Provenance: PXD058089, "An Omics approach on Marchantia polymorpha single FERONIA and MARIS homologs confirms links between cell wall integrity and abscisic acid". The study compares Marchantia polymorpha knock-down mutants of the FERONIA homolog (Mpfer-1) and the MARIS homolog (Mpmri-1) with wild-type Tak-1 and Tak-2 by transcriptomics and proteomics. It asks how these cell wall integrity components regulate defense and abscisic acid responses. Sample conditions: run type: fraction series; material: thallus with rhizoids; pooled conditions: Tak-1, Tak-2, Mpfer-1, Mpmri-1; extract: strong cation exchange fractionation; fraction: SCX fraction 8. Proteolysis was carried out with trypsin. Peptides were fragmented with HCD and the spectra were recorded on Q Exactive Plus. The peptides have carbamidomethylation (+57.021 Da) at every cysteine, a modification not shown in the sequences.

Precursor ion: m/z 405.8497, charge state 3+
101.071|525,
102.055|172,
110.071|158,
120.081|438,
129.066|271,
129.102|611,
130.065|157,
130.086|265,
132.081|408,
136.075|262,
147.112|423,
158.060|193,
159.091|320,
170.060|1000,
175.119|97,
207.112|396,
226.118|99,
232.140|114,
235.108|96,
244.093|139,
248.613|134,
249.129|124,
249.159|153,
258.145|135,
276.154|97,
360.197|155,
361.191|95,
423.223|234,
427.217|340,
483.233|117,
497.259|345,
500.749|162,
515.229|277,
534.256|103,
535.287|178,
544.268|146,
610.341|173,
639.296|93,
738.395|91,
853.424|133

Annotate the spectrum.
y1-H2O = 129.102, imm F = 120.081, y1 = 147.112, imm W = 159.091, y8^2 = 515.229, y1-NH3 = 130.086, y3 = 423.223, imm E = 102.055, y2-H2O = 258.145, y8-CH4SO^2 = 483.233, y4-H2O = 534.256, y2 = 276.154, y5 = 639.296

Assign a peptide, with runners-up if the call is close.
WKDM[+15.9949]SEFEK
Match probability: 99%
Also possible: none found
Looks chimeric with: GASFDQLHQGR/3 at m/z 405.87, with b2 = 129.066, y1 = 175.119, y2 = 232.140, y3 = 360.197, y4 = 497.259, y5 = 610.341, y6 = 738.395, y7 = 853.424